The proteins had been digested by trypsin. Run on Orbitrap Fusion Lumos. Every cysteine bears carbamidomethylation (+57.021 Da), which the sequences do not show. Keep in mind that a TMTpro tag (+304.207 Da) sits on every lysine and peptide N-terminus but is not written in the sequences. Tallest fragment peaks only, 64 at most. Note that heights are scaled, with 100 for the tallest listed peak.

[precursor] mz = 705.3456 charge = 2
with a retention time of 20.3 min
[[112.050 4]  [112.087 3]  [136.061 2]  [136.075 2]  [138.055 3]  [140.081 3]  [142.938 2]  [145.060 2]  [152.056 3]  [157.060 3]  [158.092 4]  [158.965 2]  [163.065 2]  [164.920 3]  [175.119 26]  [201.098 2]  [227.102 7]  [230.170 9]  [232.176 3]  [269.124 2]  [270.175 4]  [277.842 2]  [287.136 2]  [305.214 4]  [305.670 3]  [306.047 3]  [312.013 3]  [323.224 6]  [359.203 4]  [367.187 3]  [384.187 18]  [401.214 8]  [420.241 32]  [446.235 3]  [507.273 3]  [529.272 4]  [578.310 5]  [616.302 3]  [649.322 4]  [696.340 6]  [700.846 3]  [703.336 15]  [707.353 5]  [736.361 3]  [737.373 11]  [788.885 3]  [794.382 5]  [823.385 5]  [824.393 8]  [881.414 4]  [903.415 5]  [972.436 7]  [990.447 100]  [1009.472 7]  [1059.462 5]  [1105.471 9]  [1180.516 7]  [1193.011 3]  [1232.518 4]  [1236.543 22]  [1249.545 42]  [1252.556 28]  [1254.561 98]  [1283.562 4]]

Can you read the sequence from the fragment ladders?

Given a precursor m/z of 705.3456 and a charge of 2+, the neutral mass equals 1408.677 Da.

From a start of water plus a proton (19.018), the y ions read from the C-terminal end:
y1 175.119: +156.101 = R
y3 401.214: +226.095 = a gap, perhaps E + P
y4 529.272: +128.058 = Q
y5 616.302: +87.030 = S
y6 703.336: +87.034 = S
y8 903.415: +200.079 = a gap, perhaps A + E
y9 990.447: +87.032 = S
Subtracting the last y ion from MH+: 419.24 = possibly D, after taking off the terminal +304.21

With a proton (1.007) as the starting point, the b ladder from the N-terminus reads:
b1 420.241: +419.234 = possibly D, after taking off the terminal +304.21
b2 507.273: +87.032 = S
b3 578.310: +71.037 = A
b4 707.353: +129.043 = E
b5 794.382: +87.029 = S
b6 881.414: +87.032 = S
b7 1009.472: +128.058 = Q
Last b ion to MH+ minus water: 382.20 = residues not identified by this step

Combined: (419.234 Da)SAESSQ(226.095 Da)R. These steps give only the mass of each gap.

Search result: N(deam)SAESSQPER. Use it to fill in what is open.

(tmtpro)-N(deam) accounts for the 419.234 gap (calc. 419.234).
PE accounts for the 226.095 gap (calc. 226.095).
Total: 1408.675 Da calculated, 1408.677 Da from the precursor.

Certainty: 99%
Marked peaks: 990.447: y9; 420.241: b1; 175.119: y1; 384.187: y3-NH3; 703.336: y6; 401.214: y3; 227.102: internal PE; 972.436: y9-H2O; 1009.472: b7; 696.340: parent-H2O++; 707.353: b4; 903.415: y8; 578.310: b3; 794.382: b5; 881.414: b6; 305.214: intact tag; 158.092: y1-NH3; 529.272: y4; 507.273: b2; 112.087: imm R-NH3; 616.302: y5; 287.136: y2-NH3